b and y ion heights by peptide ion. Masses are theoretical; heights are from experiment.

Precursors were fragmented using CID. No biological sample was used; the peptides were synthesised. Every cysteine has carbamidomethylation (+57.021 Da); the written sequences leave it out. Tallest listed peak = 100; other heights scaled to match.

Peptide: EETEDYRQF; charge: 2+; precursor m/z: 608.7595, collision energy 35
259.092[10.0] b2
294.145[18.1] y2
307.158[0.5] y4^2
360.140[3.9] b3
429.193[3.1] y6^2
450.246[95.7] y3
462.191[11.2] b7^2
479.717[47.6] y7^2
489.183[8.5] b4
526.220[58.9] b8^2
544.238[25.0] y8^2
613.309[17.3] y4
728.336[100.0] y5
767.273[7.4] b6
857.379[28.7] y6
923.374[13.5] b7
958.427[36.3] y7
1051.433[5.6] b8
1087.469[0.8] y8

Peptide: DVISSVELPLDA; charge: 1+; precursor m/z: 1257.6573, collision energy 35
415.219[4.0] y4
502.251[0.6] b5
528.303[4.4] y5
601.319[2.6] b6
657.345[2.9] y6
730.362[20.1] b7
756.414[1.3] y7
843.446[100.0] y8
930.478[2.2] y9
940.499[3.1] b9
1043.562[2.7] y10
1053.583[8.2] b10
1142.630[1.3] y11
1168.610[17.9] b11

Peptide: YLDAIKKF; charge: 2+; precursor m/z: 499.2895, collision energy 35
166.086[15.1] y1
268.184[0.5] y4^2
277.155[30.6] b2
294.181[13.6] y2
303.702[1.2] y5^2
361.216[14.1] y6^2
392.182[18.4] b3
416.750[21.2] b7^2
417.758[15.9] y7^2
422.276[12.8] y3
463.219[11.5] b4
535.360[8.5] y4
576.303[9.7] b5
606.397[19.1] y5
704.398[8.3] b6
721.424[100.0] y6
832.493[26.8] b7
834.508[7.4] y7

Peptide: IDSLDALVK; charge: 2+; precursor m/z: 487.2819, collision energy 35
147.113[2.4] y1
229.118[35.1] b2
246.181[3.1] y2
316.150[4.6] b3
359.265[1.9] y3
373.226[1.3] y7^2
429.234[2.3] b4
430.302[4.9] y4
544.261[2.2] b5
545.329[20.2] y5
615.298[0.8] b6
658.413[8.0] y6
728.383[3.0] b7
745.445[100.0] y7
827.451[4.1] b8
860.472[18.2] y8

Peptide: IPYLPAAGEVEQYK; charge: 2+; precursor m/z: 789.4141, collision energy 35
310.176[1.0] y2
374.207[25.2] b3
438.235[1.0] y3
462.227[0.1] y8^2
487.292[14.3] b4
497.746[0.1] y9^2
546.272[9.7] y10^2
567.277[1.4] y4
584.344[0.7] b5
602.814[3.6] y11^2
655.381[2.0] b6
666.346[2.4] y5
684.346[0.4] y12^2
726.419[3.9] b7
732.872[18.6] y13^2
795.388[0.5] y6
852.410[9.2] y7
912.483[1.2] b9
923.447[4.5] y8
994.484[3.5] y9
1011.551[1.2] b10
1091.537[100.0] y10
1140.594[1.6] b11
1204.621[7.6] y11
1268.652[1.7] b12
1367.684[5.5] y12
1431.715[0.8] b13
1464.737[0.4] y13

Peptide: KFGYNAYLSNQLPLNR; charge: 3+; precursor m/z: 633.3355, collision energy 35
250.153[6.8] y4^2
276.171[0.8] b2
289.162[1.8] y2
305.653[0.2] b5^2
306.695[2.6] y5^2
333.192[0.2] b3
341.171[1.0] b6^2
370.724[1.1] y6^2
402.246[2.7] y3
422.703[1.1] b7^2
427.746[4.8] y7^2
471.262[5.0] y8^2
479.245[2.2] b8^2
496.255[1.4] b4
499.299[100.0] y4
522.761[1.8] b9^2
527.804[3.3] y9^2
579.783[9.4] b10^2
609.336[3.6] y10^2
610.298[2.3] b5
612.383[34.9] y5
643.812[20.1] b11^2
644.854[3.1] y11^2
681.336[5.7] b6
700.354[63.3] b12^2
701.875[1.4] y12^2
740.441[9.5] y6
748.880[1.3] b13^2
783.407[1.4] y13^2
805.422[3.8] b14^2
844.399[6.8] b7
854.484[4.2] y7
862.444[6.5] b15^2
885.452[2.1] y15^2
941.516[4.4] y8
957.483[8.1] b8
1044.515[4.8] b9
1054.600[1.2] y9
1158.558[3.6] b10
1286.616[1.6] b11
1288.701[0.1] y11
1399.700[2.9] b12

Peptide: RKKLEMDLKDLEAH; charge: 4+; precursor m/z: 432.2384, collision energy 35
138.438[0.1] b3^3
143.105[0.1] b2^2
156.077[4.9] y1
207.153[1.1] b3^2
219.147[0.2] b5^3
227.114[4.7] y2
235.124[0.4] y4^2
238.126[0.1] y6^3
262.827[0.1] b6^3
263.695[1.2] b4^2
275.820[0.1] y7^3
285.203[1.0] b2
292.637[0.8] y5^2
301.169[0.1] b7^3
314.163[0.4] y8^3
328.216[2.4] b5^2
338.864[0.7] b8^3
356.156[7.1] y3
356.685[7.1] y6^2
381.562[2.7] b9^3
393.736[2.7] b6^2
413.227[96.8] y7^2
413.298[96.8] b3
419.904[9.4] b10^3
451.250[100.0] b7^2
457.599[2.3] b11^3
469.241[5.3] y4
481.250[0.5] y12^3
500.613[3.9] b12^3
507.792[18.4] b8^2
524.292[6.8] b13^3
526.382[0.7] b4
536.261[2.5] y9^2
571.839[6.1] b9^2
584.267[17.2] y5
600.782[1.2] y10^2
629.353[1.6] b10^2
655.425[1.2] b5
657.324[2.0] y11^2
685.895[0.9] b11^2
712.362[1.3] y6
721.371[1.1] y12^2
750.416[0.6] b12^2
785.419[0.1] y13^2
786.465[0.5] b6
825.446[0.1] y7
901.492[0.3] b7
940.473[0.1] y8
1014.576[0.5] b8
1071.514[0.1] y9

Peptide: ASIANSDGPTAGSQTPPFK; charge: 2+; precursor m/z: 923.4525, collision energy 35
272.160[5.1] b3
294.181[2.5] y2
343.198[3.2] b4
391.234[16.6] y3
457.241[4.0] b5
488.287[100.0] y4
517.269[2.8] y10^2
544.273[3.9] b6
589.334[17.7] y5
594.306[2.2] y12^2
651.820[1.8] y13^2
659.299[13.6] b7
695.336[1.8] y14^2
716.321[3.2] b8
717.393[6.0] y6
752.357[19.6] y15^2
787.876[38.1] y16^2
804.425[21.8] y7
813.374[8.6] b9
844.418[20.4] y17^2
861.446[78.4] y8
914.421[63.8] b10
932.484[15.4] y9
985.458[18.5] b11
1033.531[4.1] y10
1042.480[4.8] b12
1129.512[3.4] b13
1130.584[30.3] y11
1187.605[66.6] y12
1257.571[9.5] b14
1302.632[22.3] y13
1358.618[50.2] b15
1389.664[20.7] y14
1455.671[1.3] b16
1503.707[7.6] y15
1574.745[1.8] y16
1699.792[5.4] b18